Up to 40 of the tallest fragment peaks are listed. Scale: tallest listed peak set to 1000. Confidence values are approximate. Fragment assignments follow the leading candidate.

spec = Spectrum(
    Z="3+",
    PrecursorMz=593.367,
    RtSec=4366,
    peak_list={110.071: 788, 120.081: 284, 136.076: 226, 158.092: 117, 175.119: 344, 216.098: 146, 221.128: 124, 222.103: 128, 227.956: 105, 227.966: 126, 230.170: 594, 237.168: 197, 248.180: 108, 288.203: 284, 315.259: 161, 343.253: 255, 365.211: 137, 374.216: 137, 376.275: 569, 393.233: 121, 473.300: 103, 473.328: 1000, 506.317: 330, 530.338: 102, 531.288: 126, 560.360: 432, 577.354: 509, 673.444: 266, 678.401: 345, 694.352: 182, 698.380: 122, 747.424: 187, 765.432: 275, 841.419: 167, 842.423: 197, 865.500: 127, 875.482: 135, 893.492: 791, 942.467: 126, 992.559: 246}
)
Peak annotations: y1 376.275 | y2 473.328 | y2^2 237.168 | y3 560.360 | y4 673.444 | b1 393.233 | b2 506.317 | b3 577.354 | b4 678.401 | b5 765.432 | b6 893.492 | b7 992.559 | b5-H2O 747.424 | b6-H2O 875.482 | a6 865.500 | SQ internal 216.098 | immonium Y 136.076 | intact tag 230.170
Match: (tmt)-YLATSQVLLSPK(tmt) (prob. 0.99)
Calculated mass: 1777.0755 Da
Share of listed intensity explained: 61%
Cleavages seen: 11 of 11
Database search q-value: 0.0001
Stretches of unproven order: none

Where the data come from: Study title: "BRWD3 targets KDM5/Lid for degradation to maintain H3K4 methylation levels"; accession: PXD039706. The biological source of the sample is Drosophila melanogaster. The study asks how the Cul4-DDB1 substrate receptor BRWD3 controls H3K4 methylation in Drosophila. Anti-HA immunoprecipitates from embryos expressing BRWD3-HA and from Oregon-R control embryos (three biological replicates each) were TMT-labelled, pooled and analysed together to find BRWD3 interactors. Experimental condition: material: embryos; time: 18-24 h after egg laying; extract: anti-HA immunoprecipitation; mixed conditions: BRWD3-HA IP and Oregon-R control IP, 3 replicates each. Digestion: trypsin. MS/MS on Orbitrap Fusion, fragmentation by HCD.